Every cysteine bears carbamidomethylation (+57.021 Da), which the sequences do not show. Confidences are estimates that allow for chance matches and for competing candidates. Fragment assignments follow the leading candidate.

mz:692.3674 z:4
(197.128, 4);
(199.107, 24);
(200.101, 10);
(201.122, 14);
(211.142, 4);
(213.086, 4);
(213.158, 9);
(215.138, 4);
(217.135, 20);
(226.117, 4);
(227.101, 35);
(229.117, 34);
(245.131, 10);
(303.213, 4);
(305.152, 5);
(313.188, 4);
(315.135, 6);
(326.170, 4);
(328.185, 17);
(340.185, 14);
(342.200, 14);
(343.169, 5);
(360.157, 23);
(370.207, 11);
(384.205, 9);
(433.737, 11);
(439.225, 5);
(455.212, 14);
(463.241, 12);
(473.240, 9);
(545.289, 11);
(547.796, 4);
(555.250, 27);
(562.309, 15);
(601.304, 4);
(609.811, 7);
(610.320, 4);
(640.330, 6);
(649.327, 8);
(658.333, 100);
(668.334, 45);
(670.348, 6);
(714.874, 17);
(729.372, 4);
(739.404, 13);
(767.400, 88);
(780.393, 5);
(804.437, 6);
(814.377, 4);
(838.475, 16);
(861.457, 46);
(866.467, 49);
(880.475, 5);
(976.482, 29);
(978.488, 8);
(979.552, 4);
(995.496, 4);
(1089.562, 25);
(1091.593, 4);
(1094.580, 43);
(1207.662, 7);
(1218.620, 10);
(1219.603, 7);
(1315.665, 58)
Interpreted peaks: 199.107 internal-PE-CO, 201.122 internal-DL-CO, 211.142 internal-LP, 213.086 internal-PD, 213.158 internal-LV, 217.135 internal-LM-CO, 227.101 internal-PE, 229.117 internal-DL, 245.131 internal-LM, 303.213 y2, 326.170 y8 3+, 328.185 internal-DLV, 340.185 internal-LPE, 342.200 internal-LDL, 343.169 b3, 360.157 internal-DLM, 384.205 b7 2+, 433.737 b8 2+, 439.225 y11 3+, 455.212 internal-PELD, 463.241 y3, 473.240 internal-LDLM, 545.289 y9 2+, 547.796 b10 2+, 555.250 b5, 562.309 y4, 609.811 y10 2+, 649.327 y11-H2O 2+, 658.333 y11 2+, 668.334 b6, 714.874 y12 2+, 739.404 a7, 767.400 b7, 780.393 y13 2+, 804.437 y6, 838.475 a8, 861.457 y7, 866.467 b8, 976.482 y8, 979.552 b9, 1089.562 y9, 1094.580 b10, 1207.662 b11, 1218.620 y10, 1315.665 y11
Sequence: GERPDLVVLDLMLPELDGLEVCKR [0.99]
Modifications: only the fixed ones
Chemical formula: C120H204N32O38S2
Monoisotopic mass: 2765.4456 Da
Intensity explained: 90%
Bonds covered: 18 of 23
Taxon: Nitrospira moscoviensis

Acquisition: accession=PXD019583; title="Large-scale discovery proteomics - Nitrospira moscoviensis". The sample is from Nitrospira moscoviensis. Sample conditions: run type: fraction series; strain: M-1; genome: NZ_CP011801.1; material: cells; medium: NOB mineral salts medium with nitrite; setting: membrane bioreactor, steady state; extract: soluble protein fraction, high pH reversed-phase fractionated; fraction: high pH fraction 6. Proteins were subjected to digestion with trypsin. Spectrometer: Q Exactive.